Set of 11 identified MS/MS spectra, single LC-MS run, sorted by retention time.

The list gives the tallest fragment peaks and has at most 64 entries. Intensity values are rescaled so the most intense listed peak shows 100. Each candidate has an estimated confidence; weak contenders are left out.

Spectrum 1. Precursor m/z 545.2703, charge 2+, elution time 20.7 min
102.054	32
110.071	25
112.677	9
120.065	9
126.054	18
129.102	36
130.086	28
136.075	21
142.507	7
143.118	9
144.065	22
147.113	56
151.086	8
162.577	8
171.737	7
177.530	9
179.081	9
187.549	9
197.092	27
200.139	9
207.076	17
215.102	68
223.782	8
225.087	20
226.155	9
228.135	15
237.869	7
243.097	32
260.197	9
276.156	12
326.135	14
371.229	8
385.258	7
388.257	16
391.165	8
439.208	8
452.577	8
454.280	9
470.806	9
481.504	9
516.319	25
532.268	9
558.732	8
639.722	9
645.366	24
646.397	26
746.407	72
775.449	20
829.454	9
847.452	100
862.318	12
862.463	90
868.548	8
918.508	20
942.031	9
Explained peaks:
102.05 → E immonium
129.10 → y1-H2O
130.09 → y1-NH3
144.07 → a1
147.11 → y1
215.10 → a2
225.09 → b2-H2O
243.10 → b2
260.20 → y2
326.14 → b3-H2O
371.23 → y3-NH3
388.26 → y3
516.32 → y4
645.37 → y5
746.41 → y6
829.45 → y7-H2O
847.45 → y7
Possible peptides:
1. [+42.0106]-EATTEQQLK 90%
Organism: Homo sapiens
Order not fixed by the main ion series: E1-A2

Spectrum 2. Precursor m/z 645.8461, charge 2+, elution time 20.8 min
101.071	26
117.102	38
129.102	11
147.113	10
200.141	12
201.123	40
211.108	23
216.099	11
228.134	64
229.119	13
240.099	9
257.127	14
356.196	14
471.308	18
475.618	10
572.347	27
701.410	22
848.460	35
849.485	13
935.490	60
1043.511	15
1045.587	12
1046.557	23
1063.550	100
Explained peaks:
101.07 → Q immonium
129.10 → y1-H2O
147.11 → y1
200.14 → a2
201.12 → y2-NH3
211.11 → b2-NH3
216.10 → internal-QS
228.13 → b2
257.13 → internal-QQ
356.20 → b3
471.31 → y4
572.35 → y5
848.46 → y7
935.49 → y8
1063.55 → y9
Possible peptides:
1. VQQSFETPRAK 99%
Organism: Homo sapiens
Order not fixed by the main ion series: V1-Q2, F5-E6, P8-A10

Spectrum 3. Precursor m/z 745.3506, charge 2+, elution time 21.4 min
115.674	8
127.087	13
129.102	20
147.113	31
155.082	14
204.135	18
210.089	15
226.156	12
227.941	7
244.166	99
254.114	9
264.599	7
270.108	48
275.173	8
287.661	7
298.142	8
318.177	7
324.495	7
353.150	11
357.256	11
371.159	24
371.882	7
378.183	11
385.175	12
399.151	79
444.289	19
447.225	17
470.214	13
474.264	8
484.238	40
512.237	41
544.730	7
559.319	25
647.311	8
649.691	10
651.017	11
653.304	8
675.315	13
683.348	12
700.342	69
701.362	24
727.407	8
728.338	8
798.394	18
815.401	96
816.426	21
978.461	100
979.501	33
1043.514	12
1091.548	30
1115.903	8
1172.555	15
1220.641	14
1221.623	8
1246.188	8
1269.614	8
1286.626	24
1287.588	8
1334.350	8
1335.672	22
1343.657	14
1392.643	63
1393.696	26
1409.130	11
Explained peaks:
127.09 → a2
129.10 → y1-H2O
147.11 → y1
155.08 → b2
204.14 → y2
270.11 → b3
318.18 → y3
371.16 → a4
399.15 → b4
447.23 → y4
484.24 → a5
512.24 → b5
700.34 → y6-H2O
815.40 → y7
978.46 → y8
1091.55 → y9
1392.64 → y12
Possible peptides:
1. PGDEIYPRDENGK 99%
Organism: Homo sapiens
Order not fixed by the main ion series: P7-D9

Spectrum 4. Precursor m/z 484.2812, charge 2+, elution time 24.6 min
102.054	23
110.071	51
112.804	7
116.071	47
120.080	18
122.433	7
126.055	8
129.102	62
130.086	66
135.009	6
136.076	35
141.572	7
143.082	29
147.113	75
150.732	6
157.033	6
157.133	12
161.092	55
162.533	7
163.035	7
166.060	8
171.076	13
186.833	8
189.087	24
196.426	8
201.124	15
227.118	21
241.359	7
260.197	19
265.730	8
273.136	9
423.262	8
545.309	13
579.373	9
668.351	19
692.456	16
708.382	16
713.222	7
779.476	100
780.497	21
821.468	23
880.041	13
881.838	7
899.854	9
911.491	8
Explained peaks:
129.10 → y1-H2O
130.09 → y1-NH3
136.08 → Y immonium
147.11 → y1
161.09 → a2
171.08 → b2-H2O
189.09 → b2
201.12 → internal-SI
260.20 → y2
423.26 → y3
545.31 → b5
692.46 → y5
779.48 → y6
Possible peptides:
1. STSIRYLK 98%
Organism: Homo sapiens
Order not fixed by the main ion series: S1-T2, I4-R5

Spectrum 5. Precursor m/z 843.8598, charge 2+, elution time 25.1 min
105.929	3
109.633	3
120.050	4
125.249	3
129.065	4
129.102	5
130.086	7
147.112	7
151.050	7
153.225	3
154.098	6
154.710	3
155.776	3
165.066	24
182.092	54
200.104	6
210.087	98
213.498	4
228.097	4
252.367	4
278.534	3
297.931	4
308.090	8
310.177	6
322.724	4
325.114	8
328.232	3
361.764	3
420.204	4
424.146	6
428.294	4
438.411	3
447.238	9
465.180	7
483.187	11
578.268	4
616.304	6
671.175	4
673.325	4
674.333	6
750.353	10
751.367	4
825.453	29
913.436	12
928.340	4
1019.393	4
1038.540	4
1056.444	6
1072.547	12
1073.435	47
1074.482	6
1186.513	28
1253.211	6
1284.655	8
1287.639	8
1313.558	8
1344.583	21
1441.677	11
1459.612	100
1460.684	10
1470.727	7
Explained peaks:
129.07 → a1
129.10 → y1-H2O
130.09 → y1-NH3
147.11 → y1
200.10 → a2
210.09 → b2-H2O
228.10 → b2
310.18 → y2
325.11 → b3-H2O
447.24 → y3
483.19 → b5-H2O
1073.44 → y8
1186.51 → y9
1344.58 → y11
1459.61 → y12
Possible peptides:
1. [+42.0106]-NADGTIC[+57.0215]YDSTHYK 99%
Organism: Homo sapiens
Order not fixed by the main ion series: N1-A2, G4-T5, C7-T11

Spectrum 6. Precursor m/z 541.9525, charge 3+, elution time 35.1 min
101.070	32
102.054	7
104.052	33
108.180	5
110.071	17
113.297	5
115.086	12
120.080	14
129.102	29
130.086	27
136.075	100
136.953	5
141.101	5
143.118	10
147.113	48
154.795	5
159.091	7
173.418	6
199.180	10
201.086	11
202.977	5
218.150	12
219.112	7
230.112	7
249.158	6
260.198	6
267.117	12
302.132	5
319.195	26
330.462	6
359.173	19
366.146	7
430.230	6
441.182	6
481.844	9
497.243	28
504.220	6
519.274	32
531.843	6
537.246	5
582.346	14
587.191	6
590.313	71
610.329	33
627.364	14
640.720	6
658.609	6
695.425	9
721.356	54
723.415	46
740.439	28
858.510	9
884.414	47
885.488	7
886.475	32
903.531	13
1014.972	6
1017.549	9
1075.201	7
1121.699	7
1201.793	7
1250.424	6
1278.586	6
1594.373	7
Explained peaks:
101.07 → a1
102.05 → E immonium
104.05 → M immonium
129.10 → y1-H2O
130.09 → y1-NH3
136.08 → Y immonium
147.11 → y1
201.09 → internal-AE
218.15 → y2
230.11 → b2
302.13 → internal-AET
319.20 → y3
366.15 → internal-YMA
430.23 → y4-H2O
497.24 → b4-NH3
519.27 → y5
590.31 → y6
610.33 → b5-NH3
627.36 → b5
721.36 → y7
723.42 → b6-NH3
740.44 → b6
884.41 → y8
885.49 → b7-H2O
886.48 → b7-NH3
Possible peptides:
1. QTQRILYMAAETAK 99%
Organism: Homo sapiens
Order not fixed by the main ion series: Q1-T2, Q3-I5, A10-E11

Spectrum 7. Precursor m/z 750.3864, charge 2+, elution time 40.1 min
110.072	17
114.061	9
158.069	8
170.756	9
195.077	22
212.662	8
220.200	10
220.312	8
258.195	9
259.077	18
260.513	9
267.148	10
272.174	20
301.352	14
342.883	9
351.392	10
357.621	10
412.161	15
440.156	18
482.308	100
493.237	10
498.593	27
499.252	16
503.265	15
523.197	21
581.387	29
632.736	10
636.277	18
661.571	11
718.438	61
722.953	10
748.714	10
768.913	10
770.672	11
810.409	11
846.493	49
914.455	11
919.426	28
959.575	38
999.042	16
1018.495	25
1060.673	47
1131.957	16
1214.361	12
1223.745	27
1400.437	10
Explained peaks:
110.07 → H immonium
259.08 → b2-H2O
272.17 → y2
412.16 → a3
440.16 → b3
482.31 → y4
581.39 → y5
636.28 → b5-H2O
718.44 → y6
846.49 → y7
959.58 → y8
Possible peptides:
1. [+42.0106]-M[+15.9949]SYTLQHVPIPR 99%
Organism: Homo sapiens
Order not fixed by the main ion series: M1-Y3, P9-I10, P11-R12

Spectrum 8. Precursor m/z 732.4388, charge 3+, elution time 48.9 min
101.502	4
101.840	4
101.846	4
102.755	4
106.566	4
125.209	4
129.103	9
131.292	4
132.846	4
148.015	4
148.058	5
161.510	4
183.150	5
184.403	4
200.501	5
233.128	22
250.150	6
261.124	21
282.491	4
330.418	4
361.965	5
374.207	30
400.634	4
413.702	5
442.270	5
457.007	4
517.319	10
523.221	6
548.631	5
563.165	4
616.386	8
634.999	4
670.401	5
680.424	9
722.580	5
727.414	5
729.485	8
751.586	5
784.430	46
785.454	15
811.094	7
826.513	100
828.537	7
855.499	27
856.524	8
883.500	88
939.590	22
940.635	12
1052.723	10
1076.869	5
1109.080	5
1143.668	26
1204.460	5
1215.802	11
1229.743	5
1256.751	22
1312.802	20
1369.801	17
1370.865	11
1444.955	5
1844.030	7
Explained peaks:
129.10 → y1-H2O
233.13 → internal-PY-CO
261.12 → internal-PY
374.21 → internal-PYL
442.27 → b4
517.32 → y4
616.39 → y5
670.40 → b6
727.41 → b7
784.43 → b8
826.51 → y7
883.50 → b9
939.59 → y8
1312.80 → y11
1369.80 → b13
Possible peptides:
1. TRIAEVGGVPYLLPLVNQKK 90%
Organism: Homo sapiens
Order not fixed by the main ion series: T1-A4, E5-V6, P10-L12, P14-L15, N17-K20

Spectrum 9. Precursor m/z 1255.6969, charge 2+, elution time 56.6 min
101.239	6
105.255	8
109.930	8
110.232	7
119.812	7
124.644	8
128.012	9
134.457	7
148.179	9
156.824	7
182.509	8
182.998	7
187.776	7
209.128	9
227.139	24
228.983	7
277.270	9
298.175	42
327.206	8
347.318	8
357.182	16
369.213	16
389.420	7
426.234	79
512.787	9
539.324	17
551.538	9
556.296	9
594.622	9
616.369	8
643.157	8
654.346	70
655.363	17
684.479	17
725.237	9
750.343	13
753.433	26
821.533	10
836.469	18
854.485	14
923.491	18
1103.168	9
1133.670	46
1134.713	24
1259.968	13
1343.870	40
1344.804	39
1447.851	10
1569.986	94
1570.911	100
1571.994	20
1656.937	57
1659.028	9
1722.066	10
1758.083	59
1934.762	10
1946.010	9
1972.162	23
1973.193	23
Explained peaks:
209.13 → b2-H2O
227.14 → b2
298.18 → b3
369.21 → b4
426.23 → b5
539.32 → b6
654.35 → b7
821.53 → y7
923.49 → b10-H2O
1133.67 → y10
1656.94 → y15
Possible peptides:
1. [+42.0106]-IAAAGLDVTSPEPLPTNHPLLTLK 90%
Organism: Homo sapiens
Order not fixed by the main ion series: I1-A2, V8-T9, S10-L14, P15-N17, H18-K24

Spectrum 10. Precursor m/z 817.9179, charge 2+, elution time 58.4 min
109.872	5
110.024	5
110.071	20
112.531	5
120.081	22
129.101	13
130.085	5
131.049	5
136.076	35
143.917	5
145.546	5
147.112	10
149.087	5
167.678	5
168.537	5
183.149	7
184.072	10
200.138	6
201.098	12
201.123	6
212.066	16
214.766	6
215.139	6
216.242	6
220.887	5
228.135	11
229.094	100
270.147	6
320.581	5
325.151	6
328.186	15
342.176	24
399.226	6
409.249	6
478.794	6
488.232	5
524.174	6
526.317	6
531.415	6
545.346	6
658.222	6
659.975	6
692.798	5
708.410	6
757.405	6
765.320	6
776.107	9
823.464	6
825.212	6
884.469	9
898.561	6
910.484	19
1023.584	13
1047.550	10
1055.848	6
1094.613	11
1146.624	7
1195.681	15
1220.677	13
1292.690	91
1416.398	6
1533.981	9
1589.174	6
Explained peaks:
129.10 → y1-H2O
130.09 → y1-NH3
136.08 → Y immonium
147.11 → y1
200.14 → internal-NL-CO
201.10 → a2
201.12 → internal-IS
212.07 → b2-NH3
228.14 → internal-NL
229.09 → b2
270.15 → internal-PTA
325.15 → b3-NH3
342.18 → b3
409.25 → y3
708.41 → y5
910.48 → y7
1292.69 → y11
Possible peptides:
1. NNLPTAISDWLYVK at M+1 90%
Organism: Homo sapiens
Order not fixed by the main ion series: P4-I7, S8-D9, W10-L11, Y12-V13

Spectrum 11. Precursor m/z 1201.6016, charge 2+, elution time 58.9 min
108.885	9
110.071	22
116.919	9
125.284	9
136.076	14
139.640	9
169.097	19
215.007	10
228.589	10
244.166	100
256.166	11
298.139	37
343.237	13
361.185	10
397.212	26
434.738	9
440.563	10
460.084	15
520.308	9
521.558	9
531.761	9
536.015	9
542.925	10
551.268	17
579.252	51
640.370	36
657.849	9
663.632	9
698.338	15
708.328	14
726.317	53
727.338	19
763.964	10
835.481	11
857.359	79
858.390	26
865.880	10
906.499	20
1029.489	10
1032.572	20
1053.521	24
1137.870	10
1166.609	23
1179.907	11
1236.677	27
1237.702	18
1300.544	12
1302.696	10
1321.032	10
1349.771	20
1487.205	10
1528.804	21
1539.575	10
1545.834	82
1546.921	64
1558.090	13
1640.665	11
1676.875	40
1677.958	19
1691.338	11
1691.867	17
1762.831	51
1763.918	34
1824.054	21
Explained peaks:
110.07 → H immonium
136.08 → Y immonium
169.10 → internal-AP
244.17 → y2
298.14 → internal-PAE
343.24 → y3
397.21 → internal-PAEV
579.25 → b5
640.37 → y6
726.32 → b6
857.36 → b7
1528.80 → y15-NH3
1545.83 → y15
1676.88 → y16
1762.83 → b16
Possible peptides:
1. [+42.0106]-LNDGHFMPVLGFGTYAPAEVPK 90%
Order not fixed by the main ion series: L1-H5, P8-A16, P17-E19, P21-K22

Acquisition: This sample is of Homo sapiens origin. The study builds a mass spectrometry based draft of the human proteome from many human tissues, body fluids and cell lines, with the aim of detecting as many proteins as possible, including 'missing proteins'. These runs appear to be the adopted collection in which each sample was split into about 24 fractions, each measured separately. Protease used: trypsin. Peptide fragmentation: HCD.